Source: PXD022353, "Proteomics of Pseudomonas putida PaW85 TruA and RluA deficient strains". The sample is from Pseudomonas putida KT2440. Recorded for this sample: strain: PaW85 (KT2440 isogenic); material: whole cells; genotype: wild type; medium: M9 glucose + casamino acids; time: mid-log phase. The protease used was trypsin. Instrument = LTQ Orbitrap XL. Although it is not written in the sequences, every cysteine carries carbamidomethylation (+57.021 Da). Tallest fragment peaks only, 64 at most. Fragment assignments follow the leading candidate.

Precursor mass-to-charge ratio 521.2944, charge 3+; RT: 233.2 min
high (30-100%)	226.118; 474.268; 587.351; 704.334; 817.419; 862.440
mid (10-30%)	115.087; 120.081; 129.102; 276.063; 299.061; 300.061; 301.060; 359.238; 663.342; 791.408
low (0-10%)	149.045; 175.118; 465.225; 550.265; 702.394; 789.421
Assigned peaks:
y1 +R 175.12
y3 +AL 359.24
y4 +D 474.27
y5 +I 587.35
b5 550.27
b6 +I 663.34
b7 +Q 791.41
b8 +A 862.44
Peptide matches:
- [Gln->pyro-Glu]-QSTLHIQAIIDALR, 0.99
Molecular formula: C69H116N20O21
Calculated mass: 1560.8624 Da
Backbone bonds with an ion: 8 of 13
Organism: Pseudomonas putida
Stretches of unproven order: Q1-H5, A12-L13